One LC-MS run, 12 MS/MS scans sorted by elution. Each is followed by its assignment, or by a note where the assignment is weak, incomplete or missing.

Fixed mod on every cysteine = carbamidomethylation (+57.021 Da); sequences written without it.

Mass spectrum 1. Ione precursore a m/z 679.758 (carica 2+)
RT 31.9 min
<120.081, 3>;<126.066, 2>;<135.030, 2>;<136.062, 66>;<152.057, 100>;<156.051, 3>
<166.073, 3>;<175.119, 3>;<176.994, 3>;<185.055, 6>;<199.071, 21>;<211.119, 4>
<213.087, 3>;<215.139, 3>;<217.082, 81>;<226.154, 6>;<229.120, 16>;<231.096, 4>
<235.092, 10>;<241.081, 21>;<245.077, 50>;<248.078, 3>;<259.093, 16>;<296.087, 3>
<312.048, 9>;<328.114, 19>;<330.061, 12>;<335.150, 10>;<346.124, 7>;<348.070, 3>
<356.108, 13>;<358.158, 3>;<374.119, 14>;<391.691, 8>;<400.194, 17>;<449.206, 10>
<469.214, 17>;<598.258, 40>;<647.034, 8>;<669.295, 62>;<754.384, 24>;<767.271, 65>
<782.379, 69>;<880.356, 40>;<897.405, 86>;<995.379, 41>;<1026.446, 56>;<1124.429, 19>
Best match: ARGDS(ph)EALDEES
Certainty: near certain, 99%
Mods: phosphorylation on S5; Explained intensity: 72%; Cleavages seen: 5 of 11; Species: Homo sapiens; Measured neutral mass: 1357.501 Da
Fragment assignments:
211.119: b2-NH3
217.082: y2-H2O
229.120: internal LD
231.096: internal EE-CO
235.092: y2
241.081: internal EE-H2O
245.077: internal DE
259.093: internal EE
335.150: b7-H3PO4^2+
346.124: y3-H2O
356.108: internal DEE-H2O
358.158: internal LDE
374.119: internal DEE
391.691: b8-H3PO4^2+
400.194: b4
449.206: b9-H3PO4^2+
469.214: b5-H3PO4
598.258: b6-H3PO4
669.295: b7-H3PO4
767.271: b7
782.379: b8-H3PO4
880.356: b8
897.405: b9-H3PO4
995.379: b9
1026.446: b10-H3PO4
1124.429: b10

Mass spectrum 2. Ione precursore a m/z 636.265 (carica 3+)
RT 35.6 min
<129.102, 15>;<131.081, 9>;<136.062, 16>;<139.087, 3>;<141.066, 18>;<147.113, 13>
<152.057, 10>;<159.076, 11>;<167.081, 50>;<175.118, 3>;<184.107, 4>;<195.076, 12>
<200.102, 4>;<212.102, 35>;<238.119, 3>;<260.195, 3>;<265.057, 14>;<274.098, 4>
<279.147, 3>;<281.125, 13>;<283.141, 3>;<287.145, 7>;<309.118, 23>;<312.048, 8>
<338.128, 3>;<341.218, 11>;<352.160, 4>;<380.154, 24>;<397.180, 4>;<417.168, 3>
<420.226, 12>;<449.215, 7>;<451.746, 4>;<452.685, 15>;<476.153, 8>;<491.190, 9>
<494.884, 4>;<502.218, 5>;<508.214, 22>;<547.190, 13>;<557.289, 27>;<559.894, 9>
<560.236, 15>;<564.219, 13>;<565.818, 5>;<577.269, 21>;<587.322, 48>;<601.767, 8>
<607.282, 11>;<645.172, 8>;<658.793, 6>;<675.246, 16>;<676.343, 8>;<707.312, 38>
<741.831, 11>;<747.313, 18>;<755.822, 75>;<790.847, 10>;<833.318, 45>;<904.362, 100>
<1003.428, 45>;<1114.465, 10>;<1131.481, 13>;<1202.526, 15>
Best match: unknown
Measured neutral mass: 1905.773 Da

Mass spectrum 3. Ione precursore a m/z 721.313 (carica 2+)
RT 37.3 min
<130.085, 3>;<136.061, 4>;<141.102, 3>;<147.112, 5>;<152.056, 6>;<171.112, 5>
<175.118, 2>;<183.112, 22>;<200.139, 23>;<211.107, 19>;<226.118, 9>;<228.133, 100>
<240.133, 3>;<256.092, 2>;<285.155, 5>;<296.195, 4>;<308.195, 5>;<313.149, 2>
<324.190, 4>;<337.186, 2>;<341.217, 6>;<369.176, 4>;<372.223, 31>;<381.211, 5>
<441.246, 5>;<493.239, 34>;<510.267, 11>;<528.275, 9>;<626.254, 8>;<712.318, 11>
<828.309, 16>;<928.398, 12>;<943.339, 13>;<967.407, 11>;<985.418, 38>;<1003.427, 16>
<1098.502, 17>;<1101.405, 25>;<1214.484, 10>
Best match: LNLGTDSDSS(ph)PQK
Certainty: very likely, 95%
Mods: phosphorylation on S10; Explained intensity: 62%; Cleavages seen: 7 of 12; Species: Homo sapiens; Measured neutral mass: 1440.611 Da
Fragment assignments:
130.085: y1-NH3
147.112: y1
171.112: internal LG
200.139: a2
211.107: b2-NH3
226.118: internal PQ
228.133: b2
285.155: internal NLG
324.190: b3-NH3
341.217: b3
372.223: y3
381.211: b4-NH3
441.246: y4-H3PO4
528.275: y5-H3PO4
626.254: y5
828.309: y7
943.339: y8
1003.427: y10-H3PO4
1101.405: y10
1214.484: y11

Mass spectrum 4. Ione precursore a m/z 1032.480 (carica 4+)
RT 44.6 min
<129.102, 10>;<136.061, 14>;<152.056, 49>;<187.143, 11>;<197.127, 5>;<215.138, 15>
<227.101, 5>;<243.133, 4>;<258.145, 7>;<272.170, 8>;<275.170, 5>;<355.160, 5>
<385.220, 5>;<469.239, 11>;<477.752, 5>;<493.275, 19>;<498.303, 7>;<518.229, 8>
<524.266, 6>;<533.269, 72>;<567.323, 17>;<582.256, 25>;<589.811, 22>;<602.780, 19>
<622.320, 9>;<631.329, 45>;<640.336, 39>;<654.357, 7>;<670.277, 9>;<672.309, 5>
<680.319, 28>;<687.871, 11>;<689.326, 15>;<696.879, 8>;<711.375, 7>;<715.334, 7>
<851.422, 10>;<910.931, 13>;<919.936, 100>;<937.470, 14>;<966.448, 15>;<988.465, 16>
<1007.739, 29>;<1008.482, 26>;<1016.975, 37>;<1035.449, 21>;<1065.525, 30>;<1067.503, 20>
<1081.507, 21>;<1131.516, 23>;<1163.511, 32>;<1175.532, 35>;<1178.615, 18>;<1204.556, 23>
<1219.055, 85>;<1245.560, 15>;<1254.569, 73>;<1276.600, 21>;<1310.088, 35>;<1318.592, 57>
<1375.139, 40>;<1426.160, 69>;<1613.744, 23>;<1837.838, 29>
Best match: VERLS(ph)SGPEQITLEASSTEGHPGAPSPQHTDQTEAFQK
Certainty: likely, 65%
Alternative assignments: VERLSS(ph)GPEQITLEASSTEGHPGAPSPQHTDQTEAFQK (long shot, 35%)
Positional isomers that this scan does not fully resolve.
Species: Homo sapiens; Measured neutral mass: 4125.891 Da
Fragment assignments (top candidate):
129.102: y1-H2O
187.143: internal IT-CO
197.127: internal IT-H2O
215.138: internal IT
227.101: internal PE
243.133: internal LE
258.145: y2-NH3
275.170: y2
355.160: internal PEQ
385.220: b3
469.239: b9-H3PO4^2+
493.275: y4
498.303: b4
518.229: b9^2+
533.269: b10-H3PO4^2+
567.323: b5-H3PO4
582.256: b10^2+
589.811: b11-H3PO4^2+
602.780: y10^2+
622.320: y5
640.336: b12-H3PO4^2+
654.357: b6-H3PO4
680.319: b12-H2O^2+
689.326: b12^2+
696.879: b13-H3PO4^2+
711.375: b7-H3PO4
715.334: y12^2+
851.422: y7
910.931: y17-H2O^2+
919.936: y17^2+
937.470: b9-H3PO4
966.448: y8
988.465: y18^2+
1016.975: y19^2+
1035.449: b9
1065.525: b10-H3PO4
1067.503: y9
1081.507: y20^2+
1163.511: b10
1175.532: y22^2+
1178.615: b11-H3PO4
1204.556: y10
1219.055: y23^2+
1245.560: y24-H2O^2+
1254.569: y24^2+
1276.600: b11
1310.088: y25-H2O^2+
1426.160: y27^2+
1613.744: y14

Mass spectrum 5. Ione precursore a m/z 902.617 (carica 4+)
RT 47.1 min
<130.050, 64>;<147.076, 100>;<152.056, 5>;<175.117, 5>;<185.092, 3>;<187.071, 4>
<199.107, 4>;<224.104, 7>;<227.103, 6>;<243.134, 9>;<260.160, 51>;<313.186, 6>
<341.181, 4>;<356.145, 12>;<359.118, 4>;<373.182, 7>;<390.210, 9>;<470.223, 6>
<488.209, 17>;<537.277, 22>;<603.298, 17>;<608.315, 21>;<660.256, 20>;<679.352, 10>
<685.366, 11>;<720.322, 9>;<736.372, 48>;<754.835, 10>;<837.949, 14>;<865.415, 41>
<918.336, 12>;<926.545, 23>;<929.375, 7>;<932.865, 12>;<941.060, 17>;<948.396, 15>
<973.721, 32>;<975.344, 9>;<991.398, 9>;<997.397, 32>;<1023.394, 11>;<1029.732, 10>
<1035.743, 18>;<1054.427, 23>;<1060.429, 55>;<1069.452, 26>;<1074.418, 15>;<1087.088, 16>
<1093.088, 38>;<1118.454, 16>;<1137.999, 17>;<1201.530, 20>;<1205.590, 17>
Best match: TRDDGDEEGLLTHS(ph)EEELEHSQDTDADDGALQ
Certainty: very likely, 90%
Alternative assignments: TRDDGDEEGLLT(ph)HSEEELEHSQDTDADDGALQ (long shot, 10%)
Positional isomers that this scan does not fully resolve.
Mods: phosphorylation on S14; Explained intensity: 51%; Cleavages seen: 13 of 31; Species: Homo sapiens; Measured neutral mass: 3606.439 Da
Fragment assignments (top candidate):
130.050: y1-NH3
147.076: y1
187.071: internal EG
243.134: y2-NH3
260.160: y2
313.186: y3-H2O
359.118: internal ADDG
373.182: b3
488.209: b4
660.256: b6
720.322: b13^2+
754.835: b14-H3PO4^2+
918.336: b8
932.865: b16^2+
948.396: b17-H3PO4^2+
973.721: b25^3+
1035.743: b27^3+
1069.452: b19-H3PO4^2+
1093.088: b29^3+
1118.454: b19^2+
1137.999: b20-H3PO4^2+
1201.530: b11

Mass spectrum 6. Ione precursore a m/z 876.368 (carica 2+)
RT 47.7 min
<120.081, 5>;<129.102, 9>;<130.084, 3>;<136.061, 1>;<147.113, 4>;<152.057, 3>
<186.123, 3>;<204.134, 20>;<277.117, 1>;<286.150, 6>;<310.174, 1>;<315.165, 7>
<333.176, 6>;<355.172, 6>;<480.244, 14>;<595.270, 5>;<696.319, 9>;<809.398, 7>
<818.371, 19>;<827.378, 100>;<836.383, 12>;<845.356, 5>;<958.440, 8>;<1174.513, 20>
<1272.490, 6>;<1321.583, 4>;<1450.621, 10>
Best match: RES(ph)CGSSVLTDFEGK
Certainty: likely, 65%
Alternative assignments: RESCGS(ph)SVLTDFEGK (long shot, 20%); RESCGSS(ph)VLTDFEGK (long shot, 15%)
Positional isomers that this scan does not fully resolve.
Species: Homo sapiens; Measured neutral mass: 1750.721 Da
Fragment assignments (top candidate):
120.081: imm. F
129.102: y1-H2O
130.084: y1-NH3
147.113: y1
186.123: y2-H2O
204.134: y2
277.117: internal FE
286.150: b2
315.165: y3-H2O
333.176: y3
355.172: b3-H3PO4
480.244: y4
595.270: y5
696.319: y6
809.398: y7
827.378: precursor-H3PO4^2+
845.356: b8-H3PO4
958.440: b9-H3PO4
1174.513: b11-H3PO4
1272.490: b11
1321.583: b12-H3PO4
1450.621: b13-H3PO4

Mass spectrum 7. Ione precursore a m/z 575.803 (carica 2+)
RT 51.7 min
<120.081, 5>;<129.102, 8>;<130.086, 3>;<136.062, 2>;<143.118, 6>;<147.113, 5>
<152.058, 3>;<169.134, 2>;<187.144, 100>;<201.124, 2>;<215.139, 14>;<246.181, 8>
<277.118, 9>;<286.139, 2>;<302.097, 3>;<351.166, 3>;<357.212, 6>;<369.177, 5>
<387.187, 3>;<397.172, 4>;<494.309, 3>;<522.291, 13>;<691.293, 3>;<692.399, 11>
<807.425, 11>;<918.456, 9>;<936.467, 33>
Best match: TIEDTLMTVK
Certainty: very likely, 90%
Mods: none; Explained intensity: 74%; Cleavages seen: 5 of 9; Species: Homo sapiens; Measured neutral mass: 1149.591 Da
Fragment assignments:
129.102: y1-H2O
130.086: y1-NH3
147.113: y1
187.144: a2
201.124: internal TV
215.139: b2
246.181: y2
692.399: y6
807.425: y7
918.456: y8-H2O
936.467: y8

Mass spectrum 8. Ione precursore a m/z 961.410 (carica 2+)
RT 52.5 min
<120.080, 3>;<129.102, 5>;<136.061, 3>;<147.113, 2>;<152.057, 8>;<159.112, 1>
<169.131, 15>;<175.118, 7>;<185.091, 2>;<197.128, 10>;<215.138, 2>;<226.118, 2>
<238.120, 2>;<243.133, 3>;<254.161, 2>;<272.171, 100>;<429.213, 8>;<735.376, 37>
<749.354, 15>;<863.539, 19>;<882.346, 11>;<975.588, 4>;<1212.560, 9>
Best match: LEPVYS(ph)PPGS(ph)PPPGDPR
Certainty: toss-up, 55%
Alternative assignments: LEPVY(ph)S(ph)PPGSPPPGDPR (long shot, 20%); LEPVY(ph)SPPGS(ph)PPPGDPR (long shot, 15%)
Positional isomers that this scan does not fully resolve.
Species: Homo sapiens; Measured neutral mass: 1920.805 Da
Fragment assignments (top candidate):
175.118: y1
197.128: internal PV
215.138: a2
243.133: b2
254.161: y2-H2O
272.171: y2
735.376: y7

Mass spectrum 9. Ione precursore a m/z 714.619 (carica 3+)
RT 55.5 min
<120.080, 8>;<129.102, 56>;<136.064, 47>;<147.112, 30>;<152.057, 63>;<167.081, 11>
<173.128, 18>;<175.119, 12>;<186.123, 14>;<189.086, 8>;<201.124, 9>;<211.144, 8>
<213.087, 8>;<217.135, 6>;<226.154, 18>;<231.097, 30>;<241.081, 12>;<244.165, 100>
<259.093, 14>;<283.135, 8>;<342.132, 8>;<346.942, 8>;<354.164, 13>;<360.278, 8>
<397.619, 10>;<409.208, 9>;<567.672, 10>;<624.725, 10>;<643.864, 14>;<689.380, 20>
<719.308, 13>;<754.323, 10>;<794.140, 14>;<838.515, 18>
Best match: unassigned
Measured neutral mass: 2140.835 Da

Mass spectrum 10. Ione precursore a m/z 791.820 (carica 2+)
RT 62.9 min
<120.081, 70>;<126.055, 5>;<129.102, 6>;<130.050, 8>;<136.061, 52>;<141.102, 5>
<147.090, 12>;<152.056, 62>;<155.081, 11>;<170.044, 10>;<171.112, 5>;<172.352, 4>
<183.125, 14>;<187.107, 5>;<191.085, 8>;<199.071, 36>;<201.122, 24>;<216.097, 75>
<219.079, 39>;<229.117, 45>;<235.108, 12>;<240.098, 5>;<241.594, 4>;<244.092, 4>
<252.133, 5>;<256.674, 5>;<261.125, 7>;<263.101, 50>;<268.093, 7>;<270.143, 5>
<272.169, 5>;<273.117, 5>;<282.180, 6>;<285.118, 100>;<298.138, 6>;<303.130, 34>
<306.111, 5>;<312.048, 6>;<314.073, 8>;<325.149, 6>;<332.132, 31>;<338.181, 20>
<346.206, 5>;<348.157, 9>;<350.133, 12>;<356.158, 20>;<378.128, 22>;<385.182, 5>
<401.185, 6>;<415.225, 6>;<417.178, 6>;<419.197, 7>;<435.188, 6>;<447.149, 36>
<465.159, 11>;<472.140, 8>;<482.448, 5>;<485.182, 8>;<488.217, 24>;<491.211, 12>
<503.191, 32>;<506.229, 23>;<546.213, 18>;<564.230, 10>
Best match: IDFDSVSSIM(ox)ASS(ph)Q
Certainty: very likely, 85%
Mods: oxidation on M10 and phosphorylation on S13; Explained intensity: 32%; Cleavages seen: 4 of 13; Species: Homo sapiens; Measured neutral mass: 1581.625 Da
Fragment assignments:
120.081: imm. F
130.050: y1-NH3
201.122: a2
216.097: y2-H3PO4
229.117: b2
303.130: y3-H3PO4
306.111: internal M(ox)AS
314.073: y2
348.157: internal SIM(ox)
350.133: internal FDS
378.128: internal DFD
419.197: internal SIM(ox)A
435.188: internal SSIM(ox)
465.159: internal DFDS
472.140: y4
491.211: b4

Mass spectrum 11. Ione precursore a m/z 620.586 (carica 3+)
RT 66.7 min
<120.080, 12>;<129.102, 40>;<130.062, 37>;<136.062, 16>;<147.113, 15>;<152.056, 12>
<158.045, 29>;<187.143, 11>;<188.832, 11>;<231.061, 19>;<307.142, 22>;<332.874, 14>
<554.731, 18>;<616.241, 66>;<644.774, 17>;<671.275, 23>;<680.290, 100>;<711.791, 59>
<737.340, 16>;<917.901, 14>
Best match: unknown
Measured neutral mass: 1858.736 Da

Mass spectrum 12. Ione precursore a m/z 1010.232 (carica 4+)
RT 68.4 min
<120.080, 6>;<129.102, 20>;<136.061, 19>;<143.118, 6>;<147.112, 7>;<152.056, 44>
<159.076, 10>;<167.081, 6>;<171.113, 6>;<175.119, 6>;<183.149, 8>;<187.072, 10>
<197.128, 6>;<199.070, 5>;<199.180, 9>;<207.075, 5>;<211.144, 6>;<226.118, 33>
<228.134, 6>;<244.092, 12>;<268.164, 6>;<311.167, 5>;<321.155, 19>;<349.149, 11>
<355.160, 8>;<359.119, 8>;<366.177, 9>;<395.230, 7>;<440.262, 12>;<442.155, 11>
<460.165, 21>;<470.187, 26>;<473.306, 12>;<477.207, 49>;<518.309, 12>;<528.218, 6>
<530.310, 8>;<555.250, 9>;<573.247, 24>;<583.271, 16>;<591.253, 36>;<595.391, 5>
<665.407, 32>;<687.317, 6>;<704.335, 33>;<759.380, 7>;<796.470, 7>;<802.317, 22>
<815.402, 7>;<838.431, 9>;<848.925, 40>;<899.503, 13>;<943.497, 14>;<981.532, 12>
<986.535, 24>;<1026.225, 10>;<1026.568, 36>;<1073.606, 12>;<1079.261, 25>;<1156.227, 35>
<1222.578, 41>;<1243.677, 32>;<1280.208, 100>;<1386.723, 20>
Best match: no confident match
Measured neutral mass: 4036.899 Da

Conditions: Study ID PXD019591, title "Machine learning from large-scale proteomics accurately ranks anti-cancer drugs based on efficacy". The biological material was derived from Homo sapiens. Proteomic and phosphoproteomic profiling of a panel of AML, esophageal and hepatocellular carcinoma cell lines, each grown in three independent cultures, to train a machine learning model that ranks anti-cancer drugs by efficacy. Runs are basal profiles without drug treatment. The sample: material: cancer cell line. Digestion was done with trypsin. Data were collected on Q Exactive Plus.